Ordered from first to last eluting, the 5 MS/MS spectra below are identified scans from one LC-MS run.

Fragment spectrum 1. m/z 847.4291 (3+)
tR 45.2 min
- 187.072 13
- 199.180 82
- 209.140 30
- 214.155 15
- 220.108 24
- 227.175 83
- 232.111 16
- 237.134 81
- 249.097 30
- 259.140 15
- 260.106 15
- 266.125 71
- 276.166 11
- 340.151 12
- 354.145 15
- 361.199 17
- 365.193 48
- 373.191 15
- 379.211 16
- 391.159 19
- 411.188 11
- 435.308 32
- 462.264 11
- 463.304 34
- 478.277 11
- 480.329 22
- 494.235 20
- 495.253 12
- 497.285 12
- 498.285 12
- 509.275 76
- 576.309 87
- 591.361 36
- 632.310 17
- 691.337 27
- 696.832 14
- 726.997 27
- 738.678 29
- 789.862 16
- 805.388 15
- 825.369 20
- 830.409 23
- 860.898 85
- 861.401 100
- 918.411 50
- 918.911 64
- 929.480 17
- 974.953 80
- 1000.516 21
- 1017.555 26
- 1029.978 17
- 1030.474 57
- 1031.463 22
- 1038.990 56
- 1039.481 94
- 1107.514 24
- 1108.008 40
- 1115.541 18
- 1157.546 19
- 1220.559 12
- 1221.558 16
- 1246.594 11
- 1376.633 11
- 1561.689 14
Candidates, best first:
1) LIVHQIDAAGEEMDAVRDNSVTR at M+1 (0.99)
PTMs: none; Molecular formula: C105H175N33O38S; Precursor neutral mass: 2539.265 Da (M+1 peak)
Peak assignments:
- 187.072 13 int. DA
- 199.180 82 a2
- 209.140 30 int. VH-CO
- 214.155 15 unassigned
- 220.108 24 unassigned
- 227.175 83 b2
- 232.111 16 unassigned
- 237.134 81 int. VH
- 249.097 30 unassigned
- 259.140 15 y2-NH3
- 260.106 15 unassigned
- 266.125 71 int. HQ
- 276.166 11 y2
- 340.151 12 unassigned
- 354.145 15 unassigned
- 361.199 17 unassigned
- 365.193 48 int. VHQ
- 373.191 15 unassigned
- 379.211 16 int. HQI
- 391.159 19 unassigned
- 411.188 11 unassigned
- 435.308 32 a4
- 462.264 11 y4
- 463.304 34 b4
- 478.277 11 int. IVHQ
- 480.329 22 unassigned
- 494.235 20 int. HQID
- 495.253 12 unassigned
- 497.285 12 unassigned
- 498.285 12 unassigned
- 509.275 76 y9^2
- 576.309 87 y5
- 591.361 36 b5
- 632.310 17 y11^2
- 691.337 27 y6
- 696.832 14 y12^2
- 726.997 27 unassigned
- 738.678 29 y20^3
- 789.862 16 y14^2
- 805.388 15 unassigned
- 825.369 20 unassigned
- 830.409 23 y7-NH3
- 860.898 85 y16^2
- 861.401 100 y16^2 M+1
- 918.411 50 y17^2
- 918.911 64 y17^2 M+1
- 929.480 17 y8-NH3
- 974.953 80 y18^2
- 1000.516 21 y9-NH3
- 1017.555 26 unassigned
- 1029.978 17 y19-H2O^2
- 1030.474 57 y19-NH3^2
- 1031.463 22 unassigned
- 1038.990 56 y19^2
- 1039.481 94 unassigned
- 1107.514 24 y20^2
- 1108.008 40 y20^2 M+1
- 1115.541 18 y10-NH3
- 1157.546 19 unassigned
- 1220.559 12 unassigned
- 1221.558 16 unassigned
- 1246.594 11 y11-NH3
- 1376.633 11 unassigned
- 1561.689 14 y14-NH3

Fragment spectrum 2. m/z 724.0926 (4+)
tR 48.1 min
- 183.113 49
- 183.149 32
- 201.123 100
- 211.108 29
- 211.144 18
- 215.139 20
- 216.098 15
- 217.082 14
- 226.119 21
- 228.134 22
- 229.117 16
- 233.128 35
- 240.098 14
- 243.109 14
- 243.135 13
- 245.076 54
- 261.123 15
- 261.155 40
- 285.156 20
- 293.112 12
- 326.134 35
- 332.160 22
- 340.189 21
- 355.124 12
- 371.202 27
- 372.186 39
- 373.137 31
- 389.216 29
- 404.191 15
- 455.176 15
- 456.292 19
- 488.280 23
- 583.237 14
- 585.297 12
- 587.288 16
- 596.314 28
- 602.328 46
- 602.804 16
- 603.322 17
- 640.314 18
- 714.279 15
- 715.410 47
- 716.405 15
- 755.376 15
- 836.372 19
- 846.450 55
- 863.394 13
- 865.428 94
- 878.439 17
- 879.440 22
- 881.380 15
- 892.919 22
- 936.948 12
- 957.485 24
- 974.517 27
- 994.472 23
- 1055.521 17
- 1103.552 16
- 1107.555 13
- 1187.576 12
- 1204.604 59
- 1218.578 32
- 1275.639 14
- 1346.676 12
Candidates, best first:
1) AGGQFQYEYAGGGPYAAPIEPQHVNDR at M+1 (0.90)
PTMs: none; Molecular formula: C129H182N36O41; Precursor neutral mass: 2892.341 Da (M+1 peak)
Peak assignments:
- 183.113 49 unassigned
- 183.149 32 unassigned
- 201.123 100 unassigned
- 211.108 29 unassigned
- 211.144 18 unassigned
- 215.139 20 unassigned
- 216.098 15 unassigned
- 217.082 14 unassigned
- 226.119 21 unassigned
- 228.134 22 unassigned
- 229.117 16 unassigned
- 233.128 35 unassigned
- 240.098 14 unassigned
- 243.109 14 int. GGQ
- 243.135 13 unassigned
- 245.076 54 unassigned
- 261.123 15 unassigned
- 261.155 40 unassigned
- 285.156 20 unassigned
- 293.112 12 unassigned
- 326.134 35 unassigned
- 332.160 22 y8^3
- 340.189 21 int. PIE
- 355.124 12 unassigned
- 371.202 27 unassigned
- 372.186 39 unassigned
- 373.137 31 unassigned
- 389.216 29 unassigned
- 404.191 15 y3
- 455.176 15 unassigned
- 456.292 19 unassigned
- 488.280 23 unassigned
- 583.237 14 unassigned
- 585.297 12 unassigned
- 587.288 16 unassigned
- 596.314 28 unassigned
- 602.328 46 unassigned
- 602.804 16 y10^2
- 603.322 17 unassigned
- 640.314 18 y5
- 714.279 15 unassigned
- 715.410 47 unassigned
- 716.405 15 unassigned
- 755.376 15 y13^2
- 836.372 19 unassigned
- 846.450 55 unassigned
- 863.394 13 unassigned
- 865.428 94 y7
- 878.439 17 unassigned
- 879.440 22 unassigned
- 881.380 15 b8
- 892.919 22 unassigned
- 936.948 12 unassigned
- 957.485 24 unassigned
- 974.517 27 unassigned
- 994.472 23 y8
- 1055.521 17 unassigned
- 1103.552 16 unassigned
- 1107.555 13 y9
- 1187.576 12 y10-NH3
- 1204.604 59 y10
- 1218.578 32 unassigned
- 1275.639 14 y11
- 1346.676 12 y12

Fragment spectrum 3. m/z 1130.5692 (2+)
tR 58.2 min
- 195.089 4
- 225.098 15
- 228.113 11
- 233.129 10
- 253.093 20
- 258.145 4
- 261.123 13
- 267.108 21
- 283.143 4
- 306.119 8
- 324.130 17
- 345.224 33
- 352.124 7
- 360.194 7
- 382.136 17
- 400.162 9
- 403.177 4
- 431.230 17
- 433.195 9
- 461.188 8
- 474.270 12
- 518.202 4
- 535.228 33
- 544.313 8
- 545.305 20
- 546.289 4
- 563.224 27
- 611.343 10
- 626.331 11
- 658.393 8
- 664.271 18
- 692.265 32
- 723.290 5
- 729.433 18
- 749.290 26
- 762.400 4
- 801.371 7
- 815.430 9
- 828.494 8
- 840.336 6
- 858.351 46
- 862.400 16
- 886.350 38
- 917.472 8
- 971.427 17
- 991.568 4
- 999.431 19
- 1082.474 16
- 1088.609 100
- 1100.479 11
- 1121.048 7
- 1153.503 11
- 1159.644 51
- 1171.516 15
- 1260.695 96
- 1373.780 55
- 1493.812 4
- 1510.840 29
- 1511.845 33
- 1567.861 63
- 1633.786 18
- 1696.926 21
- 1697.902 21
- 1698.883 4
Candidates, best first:
1) YFDHEGHLTAPYVAIAEAVR at M+1 (0.99)
PTMs: none; Molecular formula: C104H151N27O30; Precursor neutral mass: 2259.124 Da (M+1 peak)
Peak assignments:
- 195.089 4 int. GH
- 225.098 15 int. DH-CO
- 228.113 11 unassigned
- 233.129 10 int. PY-CO
- 253.093 20 int. DH
- 258.145 4 unassigned
- 261.123 13 int. PY
- 267.108 21 int. HE
- 283.143 4 a2
- 306.119 8 int. HEG-H2O
- 324.130 17 int. HEG
- 345.224 33 y3
- 352.124 7 unassigned
- 360.194 7 int. PYV
- 382.136 17 int. DHE
- 400.162 9 int. FDH
- 403.177 4 unassigned
- 431.230 17 int. APYV
- 433.195 9 unassigned
- 461.188 8 int. HEGH
- 474.270 12 y4
- 518.202 4 unassigned
- 535.228 33 a4
- 544.313 8 int. PYVAI
- 545.305 20 y5
- 546.289 4 unassigned
- 563.224 27 b4
- 611.343 10 unassigned
- 626.331 11 unassigned
- 658.393 8 y6
- 664.271 18 a5
- 692.265 32 b5
- 723.290 5 unassigned
- 729.433 18 y7
- 749.290 26 b6
- 762.400 4 unassigned
- 801.371 7 b14^2
- 815.430 9 unassigned
- 828.494 8 y8
- 840.336 6 unassigned
- 858.351 46 a7
- 862.400 16 unassigned
- 886.350 38 b7
- 917.472 8 unassigned
- 971.427 17 unassigned
- 991.568 4 y9
- 999.431 19 b8
- 1082.474 16 b9-H2O
- 1088.609 100 y10
- 1100.479 11 b9
- 1121.048 7 precursor-H2O^2
- 1153.503 11 b10-H2O
- 1159.644 51 y11
- 1171.516 15 b10
- 1260.695 96 y12
- 1373.780 55 y13
- 1493.812 4 y14-NH3
- 1510.840 29 y14
- 1511.845 33 y14 M+1
- 1567.861 63 y15
- 1633.786 18 unassigned
- 1696.926 21 unassigned
- 1697.902 21 unassigned
- 1698.883 4 unassigned

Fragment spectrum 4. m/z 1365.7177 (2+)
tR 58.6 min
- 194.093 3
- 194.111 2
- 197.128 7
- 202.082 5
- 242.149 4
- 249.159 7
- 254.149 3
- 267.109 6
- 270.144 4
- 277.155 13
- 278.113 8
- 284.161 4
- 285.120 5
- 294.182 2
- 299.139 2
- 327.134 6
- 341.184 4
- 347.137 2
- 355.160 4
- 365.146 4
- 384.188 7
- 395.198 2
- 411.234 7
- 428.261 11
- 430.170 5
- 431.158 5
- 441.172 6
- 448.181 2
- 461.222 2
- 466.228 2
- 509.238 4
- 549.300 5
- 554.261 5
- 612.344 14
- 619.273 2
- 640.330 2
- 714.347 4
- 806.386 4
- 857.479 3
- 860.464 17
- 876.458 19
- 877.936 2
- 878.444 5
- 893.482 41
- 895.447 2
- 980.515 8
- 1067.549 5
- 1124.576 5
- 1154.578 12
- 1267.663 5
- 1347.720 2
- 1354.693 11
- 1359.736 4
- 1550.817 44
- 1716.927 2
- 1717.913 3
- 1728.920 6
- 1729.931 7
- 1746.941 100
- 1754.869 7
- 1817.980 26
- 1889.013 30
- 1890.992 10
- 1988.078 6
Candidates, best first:
1) LYYNSTVAAPVPVSISSSPPSPSPGVR at M+1 (0.99)
PTMs: none; Molecular formula: C123H193N31O39; Precursor neutral mass: 2729.421 Da (M+1 peak)
Peak assignments:
- 194.093 3 unassigned
- 194.111 2 unassigned
- 197.128 7 int. PV
- 202.082 5 int. NS
- 242.149 4 int. VAA
- 249.159 7 a2
- 254.149 3 int. PGV
- 267.109 6 unassigned
- 270.144 4 unassigned
- 277.155 13 b2
- 278.113 8 int. YN
- 284.161 4 int. PVS
- 285.120 5 unassigned
- 294.182 2 int. PVP
- 299.139 2 int. YY-CO
- 327.134 6 int. YY
- 341.184 4 int. SPGV
- 347.137 2 int. YNS-H2O
- 355.160 4 unassigned
- 365.146 4 int. YNS
- 384.188 7 unassigned
- 395.198 2 unassigned
- 411.234 7 y4-NH3
- 428.261 11 y4
- 430.170 5 unassigned
- 431.158 5 unassigned
- 441.172 6 unassigned
- 448.181 2 unassigned
- 461.222 2 unassigned
- 466.228 2 int. PPSPS
- 509.238 4 unassigned
- 549.300 5 unassigned
- 554.261 5 b4
- 612.344 14 y6
- 619.273 2 unassigned
- 640.330 2 unassigned
- 714.347 4 unassigned
- 806.386 4 unassigned
- 857.479 3 unassigned
- 860.464 17 unassigned
- 876.458 19 y9-NH3
- 877.936 2 unassigned
- 878.444 5 unassigned
- 893.482 41 y9
- 895.447 2 unassigned
- 980.515 8 y10
- 1067.549 5 y11
- 1124.576 5 unassigned
- 1154.578 12 y12
- 1267.663 5 y13
- 1347.720 2 unassigned
- 1354.693 11 y14
- 1359.736 4 unassigned
- 1550.817 44 y16
- 1716.927 2 unassigned
- 1717.913 3 unassigned
- 1728.920 6 y18-H2O
- 1729.931 7 y18-H2O M+1
- 1746.941 100 y18
- 1754.869 7 unassigned
- 1817.980 26 y19
- 1889.013 30 y20
- 1890.992 10 unassigned
- 1988.078 6 y21

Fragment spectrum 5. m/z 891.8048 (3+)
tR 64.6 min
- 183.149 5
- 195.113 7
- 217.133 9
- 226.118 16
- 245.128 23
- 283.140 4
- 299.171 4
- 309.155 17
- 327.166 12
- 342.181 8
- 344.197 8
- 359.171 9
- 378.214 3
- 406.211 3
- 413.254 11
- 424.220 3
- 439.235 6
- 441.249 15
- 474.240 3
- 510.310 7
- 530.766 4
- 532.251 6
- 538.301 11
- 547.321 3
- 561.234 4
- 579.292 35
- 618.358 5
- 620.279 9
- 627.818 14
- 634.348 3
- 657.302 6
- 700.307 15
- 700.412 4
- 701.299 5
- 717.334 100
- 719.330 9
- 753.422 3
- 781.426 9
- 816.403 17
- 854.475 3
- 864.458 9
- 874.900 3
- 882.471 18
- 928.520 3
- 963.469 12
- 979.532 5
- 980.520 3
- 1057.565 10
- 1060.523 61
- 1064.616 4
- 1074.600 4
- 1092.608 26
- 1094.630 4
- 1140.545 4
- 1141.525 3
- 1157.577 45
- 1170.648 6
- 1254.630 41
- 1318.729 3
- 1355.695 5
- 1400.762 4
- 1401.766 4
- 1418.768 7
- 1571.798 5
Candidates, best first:
1) KFGITAYTPIPGATPPPFVPPC[+57.0215]STR at M+1 (0.99)
PTMs: carbamidomethylation on C22; Molecular formula: C125H190N30O33S; Precursor neutral mass: 2672.393 Da (M+1 peak)
Peak assignments:
- 183.149 5 unassigned
- 195.113 7 int. PP
- 217.133 9 int. PF-CO
- 226.118 16 int. PGA
- 245.128 23 int. PF
- 283.140 4 unassigned
- 299.171 4 unassigned
- 309.155 17 unassigned
- 327.166 12 int. PGAT
- 342.181 8 int. PPF
- 344.197 8 int. PFV
- 359.171 9 y6^2
- 378.214 3 unassigned
- 406.211 3 unassigned
- 413.254 11 unassigned
- 424.220 3 int. PGATP
- 439.235 6 int. PPPF
- 441.249 15 int. PPFV
- 474.240 3 unassigned
- 510.310 7 unassigned
- 530.766 4 y9^2
- 532.251 6 unassigned
- 538.301 11 int. PPPFV
- 547.321 3 b5
- 561.234 4 unassigned
- 579.292 35 y10^2
- 618.358 5 b6
- 620.279 9 y5
- 627.818 14 y11^2
- 634.348 3 unassigned
- 657.302 6 unassigned
- 700.307 15 y6-NH3
- 700.412 4 unassigned
- 701.299 5 unassigned
- 717.334 100 y6
- 719.330 9 unassigned
- 753.422 3 unassigned
- 781.426 9 b7
- 816.403 17 y7
- 854.475 3 a8
- 864.458 9 b8-H2O
- 874.900 3 unassigned
- 882.471 18 b8
- 928.520 3 unassigned
- 963.469 12 y8
- 979.532 5 b9
- 980.520 3 unassigned
- 1057.565 10 unassigned
- 1060.523 61 y9
- 1064.616 4 a10
- 1074.600 4 b10-H2O
- 1092.608 26 b10
- 1094.630 4 unassigned
- 1140.545 4 y10-NH3
- 1141.525 3 unassigned
- 1157.577 45 y10
- 1170.648 6 unassigned
- 1254.630 41 y11
- 1318.729 3 unassigned
- 1355.695 5 unassigned
- 1400.762 4 b14-H2O
- 1401.766 4 b14-H2O M+1
- 1418.768 7 b14
- 1571.798 5 unassigned

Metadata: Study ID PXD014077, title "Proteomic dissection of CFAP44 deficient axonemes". Sampled organism(s): Leishmania mexicana MHOM/GT/2001/U1103. Sample conditions: strain: MHOM/GT/2001/U1103 Cas9 T7; material: flagellar skeletons (axonemes) of promastigotes; genotype: parental (Cas9 T7); extract: detergent- and salt-insoluble flagellar skeleton fraction. Protease used: trypsin. The peptide ions were fragmented by HCD; the mass spectrometer was Q Exactive.